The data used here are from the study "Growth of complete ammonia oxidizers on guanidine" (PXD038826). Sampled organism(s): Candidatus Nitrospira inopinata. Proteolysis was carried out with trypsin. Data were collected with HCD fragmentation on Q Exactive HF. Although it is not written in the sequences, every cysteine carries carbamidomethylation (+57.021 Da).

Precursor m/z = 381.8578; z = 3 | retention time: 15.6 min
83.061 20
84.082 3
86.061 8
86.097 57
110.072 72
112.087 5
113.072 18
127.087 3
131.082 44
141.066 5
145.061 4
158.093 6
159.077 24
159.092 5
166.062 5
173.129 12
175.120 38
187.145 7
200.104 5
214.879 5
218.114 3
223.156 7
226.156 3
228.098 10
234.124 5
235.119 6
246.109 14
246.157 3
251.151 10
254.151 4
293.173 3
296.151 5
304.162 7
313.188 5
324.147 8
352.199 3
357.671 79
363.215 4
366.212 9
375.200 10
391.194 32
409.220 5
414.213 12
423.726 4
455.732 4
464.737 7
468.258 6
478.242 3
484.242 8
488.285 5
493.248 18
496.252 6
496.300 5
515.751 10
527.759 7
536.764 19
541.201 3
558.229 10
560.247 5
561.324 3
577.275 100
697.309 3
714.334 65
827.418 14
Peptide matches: {"ASGTLHWSER": "very strong"}
Modified residues: none
Elemental formula: C49H74N16O16
Monoisotopic mass: 1142.5469 Da
Backbone bonds with an ion: 9 of 9
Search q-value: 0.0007
Source protein: Amidohydrolase (NITINOP_2052, A0A0S4KUP1)
Order not fixed by the main ion series: none
Peak labels:
| m/z | ion |
|---|---|
| 175.120 | y1 |
| 304.162 | y2 |
| 391.194 | y3 |
| 577.275 | y4 |
| 714.334 | y5 |
| 357.671 | y5(2+) |
| 827.418 | y6 |
| 414.213 | y6(2+) |
| 464.737 | y7(2+) |
| 493.248 | y8(2+) |
| 536.764 | y9(2+) |
| 159.077 | b2 |
| 158.093 | y1-NH3 |
| 560.247 | y4-NH3 |
| 697.309 | y5-NH3 |
| 455.732 | y7-H2O(2+) |
| 484.242 | y8-H2O(2+) |
| 527.759 | y9-H2O(2+) |
| 141.066 | b2-H2O |
| 131.082 | a2 |
| 145.061 | SG internal |
| 223.156 | LH-CO internal |
| 228.098 | SGT-H2O internal |
| 246.109 | SGT internal |
| 251.151 | LH internal |
| 296.151 | HW-CO internal |
| 324.147 | HW internal |
| 352.199 | TLH internal |
| 409.220 | GTLH internal |
| 86.097 | imm L/I |
| 110.072 | imm H |
| 112.087 | imm R-NH3 |
| 159.092 | imm W |